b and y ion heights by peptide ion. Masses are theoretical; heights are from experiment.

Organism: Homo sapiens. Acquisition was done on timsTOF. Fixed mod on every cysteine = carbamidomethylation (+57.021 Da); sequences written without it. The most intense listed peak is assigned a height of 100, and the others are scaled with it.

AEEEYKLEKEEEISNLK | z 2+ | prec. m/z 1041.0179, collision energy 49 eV
574.356 75 y5
622.235 100 b5
863.415 59 b7
992.457 53 b8
1089.579 70 y9
1218.621 29 y10
1507.680 46 b12
1620.764 47 b13

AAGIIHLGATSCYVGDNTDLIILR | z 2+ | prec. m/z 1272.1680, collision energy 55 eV
401.287 48 y3
563.330 68 b6
676.414 100 b7
733.436 42 b8
957.573 68 y8
1129.621 77 y10

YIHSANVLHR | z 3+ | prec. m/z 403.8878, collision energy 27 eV
312.178 78 y2
414.214 72 b3
425.262 83 y3
467.254 40 y8^2
501.246 27 b4
524.330 40 y4
572.283 29 b5
638.373 31 y5
686.326 39 b6
709.410 16 y6
785.394 8 b7
796.442 100 y7
933.501 6 y8

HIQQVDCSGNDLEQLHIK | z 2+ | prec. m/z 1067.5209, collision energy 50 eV
251.150 94 b2
606.336 65 b5
721.363 100 b6
767.441 62 y6
880.525 90 y7

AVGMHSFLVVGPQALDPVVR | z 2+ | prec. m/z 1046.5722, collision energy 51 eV
496.234 53 b5
730.334 27 b7
843.418 62 b8
897.515 100 y8
942.487 60 b9
994.568 89 y9
1041.555 65 b10
1051.589 41 y10
1362.810 20 y13
1394.725 97 b14

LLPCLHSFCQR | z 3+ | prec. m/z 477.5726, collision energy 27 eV
417.687 36 y6^2
463.208 37 y3
474.229 40 y7^2
484.259 54 b4
554.245 45 y8^2
602.771 100 y9^2
610.277 31 y4
659.313 53 y10^2
697.309 22 y5
834.368 87 y6
947.452 33 y7
1107.482 21 y8